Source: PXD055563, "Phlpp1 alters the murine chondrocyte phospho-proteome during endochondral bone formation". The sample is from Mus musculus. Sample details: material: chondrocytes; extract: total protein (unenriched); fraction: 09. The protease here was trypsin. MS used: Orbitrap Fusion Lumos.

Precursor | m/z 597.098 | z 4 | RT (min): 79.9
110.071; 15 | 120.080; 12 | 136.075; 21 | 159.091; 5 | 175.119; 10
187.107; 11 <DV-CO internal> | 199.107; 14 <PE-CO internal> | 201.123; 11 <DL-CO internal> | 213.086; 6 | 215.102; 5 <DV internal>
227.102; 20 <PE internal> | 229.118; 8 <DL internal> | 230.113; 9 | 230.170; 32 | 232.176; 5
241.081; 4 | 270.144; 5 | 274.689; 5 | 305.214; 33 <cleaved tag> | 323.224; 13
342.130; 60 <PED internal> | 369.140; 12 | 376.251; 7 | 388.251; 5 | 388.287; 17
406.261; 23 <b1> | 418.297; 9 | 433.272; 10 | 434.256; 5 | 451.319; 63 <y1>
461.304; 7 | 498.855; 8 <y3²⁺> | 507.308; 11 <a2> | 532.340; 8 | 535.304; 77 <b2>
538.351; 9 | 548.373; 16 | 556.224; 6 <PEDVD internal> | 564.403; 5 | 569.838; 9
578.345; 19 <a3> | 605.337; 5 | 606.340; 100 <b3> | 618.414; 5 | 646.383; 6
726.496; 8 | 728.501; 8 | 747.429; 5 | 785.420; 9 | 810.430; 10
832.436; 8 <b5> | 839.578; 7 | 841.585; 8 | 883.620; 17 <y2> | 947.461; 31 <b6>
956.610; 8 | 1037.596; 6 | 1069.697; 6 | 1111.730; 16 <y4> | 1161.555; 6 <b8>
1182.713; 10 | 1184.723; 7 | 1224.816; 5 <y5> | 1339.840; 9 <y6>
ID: [+304.2071]-TEAPEDVDLDLK[+304.2071]K[+304.2071]
ID confidence: 99%
Theoretical neutral mass: 2384.3620 Da | Explained intensity: 60% | Bond coverage: 11 of 12 | From protein: LIM domain and actin-binding protein 1 (Lima1, Q9ERG0) | Location: 563-575 | Species: Mus musculus | Precursor neutral mass: 2384.363 Da | Order not shown by the fragments: P4-E5